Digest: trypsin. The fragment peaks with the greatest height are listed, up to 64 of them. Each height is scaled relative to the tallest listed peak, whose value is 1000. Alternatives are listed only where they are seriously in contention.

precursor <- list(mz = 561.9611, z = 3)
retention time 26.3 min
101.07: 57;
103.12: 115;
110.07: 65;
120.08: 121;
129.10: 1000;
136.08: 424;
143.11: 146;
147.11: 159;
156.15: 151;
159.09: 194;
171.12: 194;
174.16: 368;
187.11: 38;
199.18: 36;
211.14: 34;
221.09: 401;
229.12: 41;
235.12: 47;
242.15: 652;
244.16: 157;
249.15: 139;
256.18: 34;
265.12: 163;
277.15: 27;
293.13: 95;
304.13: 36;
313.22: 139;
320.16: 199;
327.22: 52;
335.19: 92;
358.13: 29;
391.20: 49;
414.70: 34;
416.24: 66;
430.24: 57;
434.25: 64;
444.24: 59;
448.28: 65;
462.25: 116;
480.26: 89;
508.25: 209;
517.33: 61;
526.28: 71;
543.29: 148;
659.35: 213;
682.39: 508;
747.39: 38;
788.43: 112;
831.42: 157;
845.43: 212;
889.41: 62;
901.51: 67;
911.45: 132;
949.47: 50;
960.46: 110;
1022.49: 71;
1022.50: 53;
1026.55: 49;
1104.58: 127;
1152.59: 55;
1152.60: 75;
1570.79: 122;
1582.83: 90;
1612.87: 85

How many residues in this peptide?
Its length is 15 residues.

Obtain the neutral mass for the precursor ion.
1682.861 Da, found by subtracting 1.00728 from the m/z and multiplying the difference by 3.

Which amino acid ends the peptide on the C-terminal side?
K, lysine.

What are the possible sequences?
IPSSFLQNDPHITSK
Chance of being right: 0.99
Close rivals: none close

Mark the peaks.
ion	m/z
y1	147.11
y3	335.19
y4	448.28
y6	682.39
y8	911.45
y10	1152.60
y14	1570.79
b2	211.14
y1-H2O	129.10
y3-H2O^2	159.09
y9-NH3	1022.49
Imm-Q	101.07
Imm-H	110.07
Imm-F	120.08

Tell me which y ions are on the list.
y1, y3, y4, y6, y8, y10 and y14.

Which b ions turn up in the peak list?
b2.

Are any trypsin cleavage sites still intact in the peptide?
None present.